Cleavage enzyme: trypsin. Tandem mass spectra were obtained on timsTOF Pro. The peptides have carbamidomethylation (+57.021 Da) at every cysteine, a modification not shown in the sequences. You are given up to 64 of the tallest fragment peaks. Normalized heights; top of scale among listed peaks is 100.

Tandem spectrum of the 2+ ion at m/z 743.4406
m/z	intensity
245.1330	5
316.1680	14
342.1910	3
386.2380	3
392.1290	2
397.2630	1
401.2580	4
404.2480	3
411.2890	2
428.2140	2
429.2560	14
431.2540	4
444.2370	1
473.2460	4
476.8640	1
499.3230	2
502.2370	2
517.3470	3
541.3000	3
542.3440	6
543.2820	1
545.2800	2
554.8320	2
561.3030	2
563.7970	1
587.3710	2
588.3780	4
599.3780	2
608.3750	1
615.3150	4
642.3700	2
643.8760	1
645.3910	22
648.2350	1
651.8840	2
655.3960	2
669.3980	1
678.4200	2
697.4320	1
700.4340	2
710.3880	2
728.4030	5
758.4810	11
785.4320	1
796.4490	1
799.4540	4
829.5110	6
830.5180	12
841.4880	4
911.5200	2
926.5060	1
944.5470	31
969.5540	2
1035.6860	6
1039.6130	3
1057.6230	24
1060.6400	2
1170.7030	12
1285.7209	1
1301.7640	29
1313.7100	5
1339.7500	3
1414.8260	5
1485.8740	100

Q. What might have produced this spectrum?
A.
- AIMIIDALGALKEK 99%

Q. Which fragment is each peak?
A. {"404.2480": "y3", "588.3780": "y5", "645.3910": "y6", "758.4810": "y7", "829.5110": "y8", "944.5470": "y9", "1057.6230": "y10", "1170.7030": "y11", "1301.7640": "y12", "1414.8260": "y13", "316.1680": "b3", "429.2560": "b4", "542.3440": "b5", "728.4030": "b7", "841.4880": "b8", "969.5540": "b10", "1339.7500": "b13", "386.2380": "y3-H2O", "499.3230": "y4-H2O", "1039.6130": "y10-H2O", "642.3700": "y12-H2O 2+", "710.3880": "b7-H2O", "401.2580": "a4", "1485.8740": "precursor", "245.1330": "internal IM", "473.2460": "internal MIID"}

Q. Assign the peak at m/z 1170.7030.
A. It is y11 at m/z 1170.7030: the last 11 residues (IIDALGALKEK), charge 1+.

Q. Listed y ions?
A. y3, y5, y6, y7, y8, y9, y10, y11, y12 and y13.

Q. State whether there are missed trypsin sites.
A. The peptide has 1, after K12.

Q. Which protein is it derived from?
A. ATPase/kinase involved in NAD metabolism-like protein (Fjoh_1586, A5FJJ4), residues 176 to 189.